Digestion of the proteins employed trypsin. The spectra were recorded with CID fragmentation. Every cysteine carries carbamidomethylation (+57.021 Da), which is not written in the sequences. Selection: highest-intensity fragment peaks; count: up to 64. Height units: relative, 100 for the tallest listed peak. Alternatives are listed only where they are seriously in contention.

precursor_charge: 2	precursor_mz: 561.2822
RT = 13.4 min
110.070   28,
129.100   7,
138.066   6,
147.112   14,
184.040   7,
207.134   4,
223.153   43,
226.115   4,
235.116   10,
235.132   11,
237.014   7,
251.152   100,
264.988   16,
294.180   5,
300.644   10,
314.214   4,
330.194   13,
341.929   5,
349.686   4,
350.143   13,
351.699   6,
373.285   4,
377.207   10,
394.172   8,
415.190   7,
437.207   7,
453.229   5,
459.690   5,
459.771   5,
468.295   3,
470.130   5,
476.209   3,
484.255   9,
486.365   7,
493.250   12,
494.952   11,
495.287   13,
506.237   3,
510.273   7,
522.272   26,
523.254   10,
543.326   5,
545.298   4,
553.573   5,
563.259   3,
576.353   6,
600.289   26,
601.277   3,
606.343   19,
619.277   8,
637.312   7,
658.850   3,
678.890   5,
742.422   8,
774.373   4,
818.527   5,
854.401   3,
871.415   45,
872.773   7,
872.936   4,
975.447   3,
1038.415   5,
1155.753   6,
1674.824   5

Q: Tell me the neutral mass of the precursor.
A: 1120.550 Da, from (m/z − 1.00728) × 2.

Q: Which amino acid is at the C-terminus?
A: K, lysine.

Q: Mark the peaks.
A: {"147.112": "y1 +K", "294.180": "y2 +F", "522.272": "y4 +PM", "637.312": "y5 +D", "774.373": "y6 +H", "871.415": "y7 +P", "251.152": "b2 +HL", "600.289": "b5 +PHD", "300.644": "b5 2+", "975.447": "b8 +PMF", "854.401": "y7-NH3", "330.194": "b3-H2O", "223.153": "a2", "235.116": "internal PH", "350.143": "internal PHD", "110.070": "imm(H)"}

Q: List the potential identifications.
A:
1) HLPHDPMFK	0.99

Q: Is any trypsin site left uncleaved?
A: There are none.

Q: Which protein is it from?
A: Citrate synthase (CS, F6XMS1), residues 367 to 375 (other genes whose proteins hold it: 1).